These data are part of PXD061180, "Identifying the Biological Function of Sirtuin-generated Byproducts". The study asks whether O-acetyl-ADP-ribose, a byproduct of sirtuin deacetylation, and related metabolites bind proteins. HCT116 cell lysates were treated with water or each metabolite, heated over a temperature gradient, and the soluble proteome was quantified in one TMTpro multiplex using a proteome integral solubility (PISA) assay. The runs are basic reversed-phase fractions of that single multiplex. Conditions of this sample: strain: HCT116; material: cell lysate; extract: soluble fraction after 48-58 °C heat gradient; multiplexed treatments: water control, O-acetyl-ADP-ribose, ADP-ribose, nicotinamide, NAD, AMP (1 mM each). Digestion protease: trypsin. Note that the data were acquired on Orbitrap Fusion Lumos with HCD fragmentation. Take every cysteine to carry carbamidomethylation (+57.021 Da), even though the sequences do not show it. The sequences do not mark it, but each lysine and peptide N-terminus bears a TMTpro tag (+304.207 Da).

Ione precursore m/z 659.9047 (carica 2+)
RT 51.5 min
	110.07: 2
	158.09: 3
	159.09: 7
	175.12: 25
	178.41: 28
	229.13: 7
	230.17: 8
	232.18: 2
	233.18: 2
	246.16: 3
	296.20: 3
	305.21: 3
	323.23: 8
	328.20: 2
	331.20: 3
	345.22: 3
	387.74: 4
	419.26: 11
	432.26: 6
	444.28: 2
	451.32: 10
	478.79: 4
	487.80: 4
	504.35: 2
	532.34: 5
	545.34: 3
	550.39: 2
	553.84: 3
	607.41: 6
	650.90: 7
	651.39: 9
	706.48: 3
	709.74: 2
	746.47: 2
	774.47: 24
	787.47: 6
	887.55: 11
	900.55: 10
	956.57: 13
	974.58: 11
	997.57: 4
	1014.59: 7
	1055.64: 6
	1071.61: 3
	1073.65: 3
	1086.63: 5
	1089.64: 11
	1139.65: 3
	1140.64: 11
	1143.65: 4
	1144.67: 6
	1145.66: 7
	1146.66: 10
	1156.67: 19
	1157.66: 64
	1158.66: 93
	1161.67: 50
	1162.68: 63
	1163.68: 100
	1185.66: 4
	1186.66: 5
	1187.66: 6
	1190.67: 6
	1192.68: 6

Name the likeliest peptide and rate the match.
NLELLSVAR
P(correct): 99%

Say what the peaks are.
* 158.09 = y1-17
* 175.12 = y1
* 229.13 = y2-17
* 246.16 = y2
* 305.21 = tag ion
* 328.20 = y3-17
* 345.22 = y3
* 419.26 = b1
* 432.26 = y4
* 504.35 = a2
* 532.34 = b2
* 545.34 = y5
* 650.90 = prec-18^2
* 651.39 = prec-17^2
* 746.47 = a4
* 774.47 = b4
* 787.47 = y7
* 887.55 = b5
* 900.55 = y8
* 956.57 = b6-18
* 974.58 = b6
* 1055.64 = b7-18
* 1073.65 = b7

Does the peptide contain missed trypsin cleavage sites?
No missed sites.

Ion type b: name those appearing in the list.
b1, b2, b4, b5, b6 and b7.